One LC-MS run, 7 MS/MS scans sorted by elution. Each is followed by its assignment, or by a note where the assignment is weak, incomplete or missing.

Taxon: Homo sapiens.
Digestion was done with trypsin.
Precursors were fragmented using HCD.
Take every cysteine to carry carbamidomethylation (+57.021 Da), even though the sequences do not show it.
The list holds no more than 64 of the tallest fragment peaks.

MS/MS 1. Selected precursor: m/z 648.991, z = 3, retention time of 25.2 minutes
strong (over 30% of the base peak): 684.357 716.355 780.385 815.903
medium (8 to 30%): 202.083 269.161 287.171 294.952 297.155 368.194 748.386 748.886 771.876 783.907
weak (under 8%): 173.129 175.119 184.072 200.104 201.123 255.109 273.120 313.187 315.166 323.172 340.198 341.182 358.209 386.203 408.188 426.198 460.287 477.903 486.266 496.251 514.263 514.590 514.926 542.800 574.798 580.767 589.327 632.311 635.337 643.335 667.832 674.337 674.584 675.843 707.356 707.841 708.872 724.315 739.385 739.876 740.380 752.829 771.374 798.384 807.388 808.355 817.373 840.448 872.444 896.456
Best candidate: GGSLAQPADRQQM(ox)EALTR (prob. 0.99)
Modified residues: oxidation on M13; Neutral mass: 1943.951 Da
Labelled peaks: y1 175.119 | y4 460.287 | y5 589.327 | y9²⁺ 574.798 | y10²⁺ 632.311 | y11²⁺ 667.832 | y12²⁺ 716.355 | y13²⁺ 780.385 | y14²⁺ 815.903 | y15²⁺ 872.444 | b3 202.083 | b4 315.166 | b5 386.203 | b6 514.263 | y9-CH4SO²⁺ 542.800 | y12-CH4SO²⁺ 684.357 | y12-H2O²⁺ 707.356 | y12-NH3²⁺ 707.841 | y13-CH4SO²⁺ 748.386 | y13-H2O²⁺ 771.374 | y13-NH3²⁺ 771.876 | y14-CH4SO²⁺ 783.907 | y14-NH3²⁺ 807.388 | y15-CH4SO²⁺ 840.448 | b3-H2O 184.072 | b4-H2O 297.155 | b5-H2O 368.194 | b6-H2O 496.251 | a4 287.171 | a5 358.209 | a6 486.266 | SL-CO internal 173.129 | AQ internal 200.104 | SL internal 201.123 | LAQ internal 313.187 | y13-CH4SO²⁺ 13C 748.886

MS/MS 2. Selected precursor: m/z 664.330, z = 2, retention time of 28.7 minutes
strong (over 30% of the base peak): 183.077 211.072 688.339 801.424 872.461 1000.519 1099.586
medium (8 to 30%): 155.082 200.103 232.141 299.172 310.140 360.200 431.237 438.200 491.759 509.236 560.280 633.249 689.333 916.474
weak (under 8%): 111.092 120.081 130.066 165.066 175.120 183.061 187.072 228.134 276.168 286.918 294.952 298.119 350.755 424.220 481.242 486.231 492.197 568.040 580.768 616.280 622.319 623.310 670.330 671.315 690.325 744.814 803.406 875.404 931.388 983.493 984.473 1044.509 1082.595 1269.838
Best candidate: (ac)-DAVQALQEAQGR (prob. 0.90)
Modified residues: acetylation on the N-terminus; Neutral mass: 1326.645 Da
Labelled peaks: y1 175.120 | y2 232.141 | y3 360.200 | y4 431.237 | y5 560.280 | y6 688.339 | y7 801.424 | y8 872.461 | y9 1000.519 | y10 1099.586 | y6-H2O 670.330 | y6-NH3 671.315 | y9-NH3 983.493 | y9-H2O²⁺ 491.759 | b2-H2O 211.072 | b3-H2O 310.140 | b4-H2O 438.200 | b5-H2O 509.236 | b6-H2O 622.319 | b6-NH3 623.310 | QA internal 200.103 | VQ internal 228.134 | AVQ internal 299.172

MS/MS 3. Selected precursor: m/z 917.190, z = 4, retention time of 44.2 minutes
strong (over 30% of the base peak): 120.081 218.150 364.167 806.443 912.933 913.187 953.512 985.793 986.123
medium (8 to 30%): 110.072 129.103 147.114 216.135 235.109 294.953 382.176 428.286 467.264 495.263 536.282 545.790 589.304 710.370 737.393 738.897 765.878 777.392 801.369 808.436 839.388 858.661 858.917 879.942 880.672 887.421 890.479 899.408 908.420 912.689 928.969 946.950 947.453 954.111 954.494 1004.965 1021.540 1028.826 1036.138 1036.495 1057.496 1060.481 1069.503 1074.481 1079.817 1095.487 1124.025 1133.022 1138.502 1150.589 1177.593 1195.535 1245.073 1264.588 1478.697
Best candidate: FSFLSKPVDENHQQDGDEDSLVSHFYTNPIAK as its M+1 isotope (prob. 0.50); alternatively FSFLSKPVDENHQ(deam)QDGDEDSLVSHFYTNPIAK (prob. 0.20); alternatively FSFLSKPVDENHQQ(deam)DGDEDSLVSHFYTNPIAK (prob. 0.10); alternatively FSFLSKPVDEN(deam)HQQDGDEDSLVSHFYTNPIAK (prob. 0.05)
Neutral mass: 3664.731 Da (M+1 peak)
Labelled peaks for the first candidate: y1 147.114 | y2 218.150 | y4 428.286 | y7 806.443 | y8 953.512 | y9²⁺ 545.790 | y10 1177.593 | y10²⁺ 589.304 | y13²⁺ 738.897 | y17²⁺ 946.950 | y26³⁺ 985.793 | y28³⁺ 1057.496 | b2 235.109 | b3 382.176 | b4 495.263 | b9 1021.540 | b10 1150.589 | b20²⁺ 1138.502 | b28³⁺ 1079.817 | y1-H2O 129.103 | y20-NH3²⁺ 1124.025 | b3-H2O 364.167 | a4 467.264 | precursor-NH3⁴⁺ 912.689 | SK internal 216.135 | imm. H 110.072 | imm. F 120.081 | precursor-NH3⁴⁺ 13C 912.933 | precursor-NH3⁴⁺ 13C2 913.187 | y17²⁺ 13C 947.453 | y26³⁺ 13C 986.123

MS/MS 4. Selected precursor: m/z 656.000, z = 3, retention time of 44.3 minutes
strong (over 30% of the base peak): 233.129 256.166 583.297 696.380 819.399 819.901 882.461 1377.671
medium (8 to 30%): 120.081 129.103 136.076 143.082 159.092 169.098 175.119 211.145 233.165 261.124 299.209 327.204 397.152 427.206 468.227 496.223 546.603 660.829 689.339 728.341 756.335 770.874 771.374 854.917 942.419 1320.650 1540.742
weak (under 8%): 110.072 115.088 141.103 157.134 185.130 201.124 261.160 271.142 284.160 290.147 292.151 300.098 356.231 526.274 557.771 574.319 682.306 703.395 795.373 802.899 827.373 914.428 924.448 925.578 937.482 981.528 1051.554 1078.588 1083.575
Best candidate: AALAPYNWPVWLGVHDR as its M+1 isotope (prob. 0.85)
Modified residues: none; Neutral mass: 1964.978 Da (M+1 peak)
Labelled peaks: y1 175.119 | y2 290.147 | y3 427.206 | y4 526.274 | y5 583.297 | y5²⁺ 292.151 | y6 696.380 | y7 882.461 | y8 981.528 | y9 1078.588 | b2 143.082 | b3 256.166 | b4 327.204 | b10 1083.575 | a2 115.088 | a4 299.209 | AP-CO internal 141.103 | AL-CO internal 157.134 | AP internal 169.098 | AL internal 185.130 | PY-CO internal 233.129 | PY internal 261.124 | imm. H 110.072 | imm. Y 136.076 | imm. W 159.092

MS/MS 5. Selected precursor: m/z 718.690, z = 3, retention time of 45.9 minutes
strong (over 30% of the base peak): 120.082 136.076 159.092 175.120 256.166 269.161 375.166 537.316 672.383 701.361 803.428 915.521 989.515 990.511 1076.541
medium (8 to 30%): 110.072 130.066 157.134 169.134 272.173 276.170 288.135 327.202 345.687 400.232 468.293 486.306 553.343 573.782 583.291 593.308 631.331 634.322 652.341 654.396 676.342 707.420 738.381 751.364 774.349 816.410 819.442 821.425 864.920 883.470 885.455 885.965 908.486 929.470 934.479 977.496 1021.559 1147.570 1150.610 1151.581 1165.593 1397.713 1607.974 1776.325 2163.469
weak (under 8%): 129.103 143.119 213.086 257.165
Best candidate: RPQGPGPMGQASWMWTLPR as its M+1 isotope (prob. 0.90)
Modified residues: none; Neutral mass: 2153.048 Da (M+1 peak)
Labelled peaks: y1 175.120 | y2 272.173 | y4 486.306 | y5 672.383 | y6 803.428 | y7 989.515 | y8 1076.541 | y9 1147.570 | b6 593.308 | b7²⁺ 345.687 | b8 821.425 | y4-H2O 468.293 | b12-H2O²⁺ 573.782 | imm. W 159.092 | y7 13C 990.511

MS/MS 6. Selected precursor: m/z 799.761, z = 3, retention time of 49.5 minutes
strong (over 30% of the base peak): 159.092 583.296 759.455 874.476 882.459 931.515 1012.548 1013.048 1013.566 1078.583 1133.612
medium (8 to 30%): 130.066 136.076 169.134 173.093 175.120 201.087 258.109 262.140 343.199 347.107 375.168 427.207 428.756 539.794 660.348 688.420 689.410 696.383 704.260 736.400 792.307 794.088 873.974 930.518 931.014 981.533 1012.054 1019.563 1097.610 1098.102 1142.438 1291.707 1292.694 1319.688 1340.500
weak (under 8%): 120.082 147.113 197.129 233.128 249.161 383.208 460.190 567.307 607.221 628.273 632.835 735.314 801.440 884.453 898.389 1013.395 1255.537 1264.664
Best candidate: YLRAALAPYNWPVWLGVHDR (prob. 0.99)
Modified residues: none; Neutral mass: 2396.261 Da
Labelled peaks: y1 175.120 | y3 427.207 | y5 583.296 | y6 696.383 | y7 882.459 | y8 981.533 | y9 1078.583 | y9²⁺ 539.794 | y10 1264.664 | y10²⁺ 632.835 | b6 688.420 | b7 759.455 | b8²⁺ 428.756 | b9 1019.563 | b10 1133.612 | b10²⁺ 567.307 | b11 1319.688 | b11²⁺ 660.348 | a2 249.161 | precursor-NH3³⁺ 794.088 | PV-CO internal 169.134 | PV internal 197.129 | PYN internal 375.168 | WPV internal 383.208 | imm. Y 136.076 | imm. W 159.092

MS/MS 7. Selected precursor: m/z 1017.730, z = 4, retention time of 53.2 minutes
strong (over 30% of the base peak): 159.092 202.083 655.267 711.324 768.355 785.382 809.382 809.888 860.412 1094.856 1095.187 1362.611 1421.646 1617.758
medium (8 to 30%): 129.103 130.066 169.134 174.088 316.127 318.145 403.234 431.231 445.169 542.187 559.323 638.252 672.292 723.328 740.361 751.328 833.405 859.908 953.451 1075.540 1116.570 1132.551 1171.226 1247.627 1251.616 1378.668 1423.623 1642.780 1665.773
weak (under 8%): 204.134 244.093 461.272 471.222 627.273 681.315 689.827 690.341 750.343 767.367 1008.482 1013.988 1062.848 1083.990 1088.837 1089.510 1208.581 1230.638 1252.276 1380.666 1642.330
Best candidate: NSNENLLPGYLKPETMVMMWTPVPNTEMSWDKEGK as its M+1 isotope (prob. 0.90)
Modified residues: none; Neutral mass: 4066.891 Da (M+1 peak)
Labelled peaks: y2 204.134 | y4 461.272 | y12 1421.646 | y12²⁺ 711.324 | y14 1617.758 | y14²⁺ 809.382 | y15²⁺ 859.908 | y18²⁺ 1083.990 | y23²⁺ 1362.611 | y28³⁺ 1094.856 | y29³⁺ 1132.551 | b2 202.083 | b3 316.127 | b4 445.169 | b6 672.292 | b7 785.382 | y1-H2O 129.103 | b5-NH3 542.187 | b6-NH3 655.267 | b7-H2O 767.367 | b7-NH3 768.355 | a2 174.088 | NE internal 244.093 | PGY internal 318.145 | LPGY internal 431.231 | NENL internal 471.222 | PGYLK internal 559.323 | imm. W 159.092 | y14²⁺ 13C 809.888 | y15²⁺ 13C 860.412 | y28³⁺ 13C 1095.187